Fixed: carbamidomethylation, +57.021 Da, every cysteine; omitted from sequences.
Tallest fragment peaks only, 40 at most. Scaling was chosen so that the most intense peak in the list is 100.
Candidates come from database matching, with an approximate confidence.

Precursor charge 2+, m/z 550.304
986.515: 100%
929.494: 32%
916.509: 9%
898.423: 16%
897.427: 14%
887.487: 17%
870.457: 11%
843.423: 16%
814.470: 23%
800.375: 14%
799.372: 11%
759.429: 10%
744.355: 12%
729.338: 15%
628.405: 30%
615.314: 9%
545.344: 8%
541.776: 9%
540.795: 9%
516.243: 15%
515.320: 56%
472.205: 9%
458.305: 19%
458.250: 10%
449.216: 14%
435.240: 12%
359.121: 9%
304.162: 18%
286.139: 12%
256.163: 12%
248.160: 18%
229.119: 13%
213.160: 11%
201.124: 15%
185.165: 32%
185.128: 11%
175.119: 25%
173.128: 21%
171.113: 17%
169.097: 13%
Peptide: IGN[Deamidated]GEIGPITK
Assignment confidence: confident
Calculated monoisotopic mass: 1098.5921 Da | Matched intensity: 42% | Protein match: Probable branched-chain-amino-acid aminotransferase (ilvE, O67733) | Position in protein: 274-284 | Measured neutral mass: 1098.593 Da | Residues the ladder does not order: G4-E5, G7-I9, T10-K11
Peak annotations: 986.52 [y10] | 515.32 [y5] | 929.49 [y9] | 628.41 [y6] | 814.47 [y8] | 248.16 [y2] | 171.11 [b2] | 286.14 [b3] | 472.21 [b5] | 359.12 [GN[Deamidated]GE internal]

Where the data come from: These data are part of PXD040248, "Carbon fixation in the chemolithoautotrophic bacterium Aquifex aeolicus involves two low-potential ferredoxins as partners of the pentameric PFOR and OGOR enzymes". Species of origin: Aquifex aeolicus. The digestion used trypsin. Spectra from Q Exactive, fragmentation method HCD.